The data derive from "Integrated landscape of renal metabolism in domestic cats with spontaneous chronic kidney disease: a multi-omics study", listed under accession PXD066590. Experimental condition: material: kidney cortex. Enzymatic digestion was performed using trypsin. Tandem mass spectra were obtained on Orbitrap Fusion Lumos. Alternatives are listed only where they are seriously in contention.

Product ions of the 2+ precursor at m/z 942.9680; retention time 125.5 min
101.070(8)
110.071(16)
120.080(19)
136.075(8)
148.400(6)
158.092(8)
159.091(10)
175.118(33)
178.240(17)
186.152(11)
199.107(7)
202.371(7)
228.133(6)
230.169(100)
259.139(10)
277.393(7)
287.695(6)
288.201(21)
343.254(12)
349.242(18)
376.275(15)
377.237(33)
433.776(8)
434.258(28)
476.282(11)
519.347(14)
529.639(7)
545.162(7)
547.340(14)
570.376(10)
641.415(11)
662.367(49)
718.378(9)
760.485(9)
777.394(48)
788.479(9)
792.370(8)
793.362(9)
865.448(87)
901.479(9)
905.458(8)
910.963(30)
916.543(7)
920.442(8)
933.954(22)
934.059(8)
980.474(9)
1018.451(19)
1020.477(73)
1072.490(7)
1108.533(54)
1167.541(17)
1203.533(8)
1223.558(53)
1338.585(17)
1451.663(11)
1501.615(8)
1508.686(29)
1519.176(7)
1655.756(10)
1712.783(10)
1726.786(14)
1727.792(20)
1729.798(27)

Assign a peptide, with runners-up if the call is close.
(tmt)-FGIDDQDFQNSLTR (prob. 99%)

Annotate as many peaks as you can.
[(101.070, "immonium Q"), (120.080, "immonium F"), (158.092, "y1-17"), (175.118, "y1"), (230.169, "intact tag"), (259.139, "y2-17"), (349.242, "a1"), (377.237, "b1"), (434.258, "b2"), (476.282, "y4"), (519.347, "a3"), (547.340, "b3"), (662.367, "b4"), (718.378, "y6"), (777.394, "b5"), (865.448, "y7"), (905.458, "b6"), (933.954, "precursor-18^2"), (980.474, "y8"), (1020.477, "b7"), (1108.533, "y9"), (1167.541, "b8"), (1223.558, "y10"), (1338.585, "y11"), (1451.663, "y12"), (1508.686, "y13")]